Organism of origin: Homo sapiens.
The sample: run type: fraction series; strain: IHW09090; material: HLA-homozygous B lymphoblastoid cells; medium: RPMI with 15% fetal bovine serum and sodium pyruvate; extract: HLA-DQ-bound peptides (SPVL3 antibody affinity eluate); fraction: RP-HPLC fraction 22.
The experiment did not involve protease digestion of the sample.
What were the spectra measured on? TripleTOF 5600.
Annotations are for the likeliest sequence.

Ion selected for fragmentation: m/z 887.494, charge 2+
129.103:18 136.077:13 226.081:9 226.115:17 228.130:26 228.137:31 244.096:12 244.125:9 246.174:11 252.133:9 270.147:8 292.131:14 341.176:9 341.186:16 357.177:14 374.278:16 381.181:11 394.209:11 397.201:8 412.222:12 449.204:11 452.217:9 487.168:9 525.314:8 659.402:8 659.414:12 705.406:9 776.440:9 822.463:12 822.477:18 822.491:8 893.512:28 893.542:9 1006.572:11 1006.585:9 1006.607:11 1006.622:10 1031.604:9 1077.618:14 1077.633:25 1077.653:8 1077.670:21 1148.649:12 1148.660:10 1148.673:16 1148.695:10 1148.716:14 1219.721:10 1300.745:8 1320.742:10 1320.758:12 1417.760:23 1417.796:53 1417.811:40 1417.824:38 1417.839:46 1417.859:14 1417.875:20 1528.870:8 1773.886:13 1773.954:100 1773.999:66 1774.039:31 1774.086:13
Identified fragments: y3 +KKV 374.278, y6 +GLD 659.414, y7 +Y 822.477, y8 +A 893.512, y10 +AI 1077.633, y11 +A 1148.673, y12 +A 1219.721, y13 +T 1320.758, y14 +P 1417.811, b2 +IN 228.137, b3 +E 357.177, internal PTA-H2O 252.133, internal PTA 270.147, internal AYG 292.131, internal PTAA 341.186, internal PTAAA 412.222, internal YGLD 449.204, Imm-Y 136.077
Peptide candidates:
  INEPTAAAIAYGLDKKV, probability 99%
Formula: C80H132N20O25
Theoretical neutral mass: 1772.9672 Da
Share of listed intensity explained: 28%
From protein: Heat shock cognate 71 kDa protein (HSPA8, P11142)
Protein positions: 173-189
Precursor neutral mass: 1772.973 Da
Residues whose order the peaks leave open: I1-N2, A8-I9, G12-D14, K15-V17